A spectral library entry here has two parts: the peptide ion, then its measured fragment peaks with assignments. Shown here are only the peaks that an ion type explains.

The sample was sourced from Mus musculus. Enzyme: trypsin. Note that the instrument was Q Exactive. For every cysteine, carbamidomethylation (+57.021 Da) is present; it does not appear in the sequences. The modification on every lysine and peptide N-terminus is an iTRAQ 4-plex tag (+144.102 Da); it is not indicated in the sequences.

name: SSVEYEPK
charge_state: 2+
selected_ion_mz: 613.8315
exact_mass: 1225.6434
136.08 [82] Imm-Y
145.11 [267] tag ion
204.15 [74] a1
232.14 [131] b1
291.21 [403] y1
301.16 [38] b2-H2O
319.17 [132] b2
388.27 [1000] y2
390.25 [131] a3
400.23 [51] b3-H2O
418.24 [123] b3
499.30 [143] y3-H2O
519.29 [41] a4
547.28 [239] b4
710.35 [80] b5
809.42 [47] y5
839.39 [58] b6
Conf.: 99%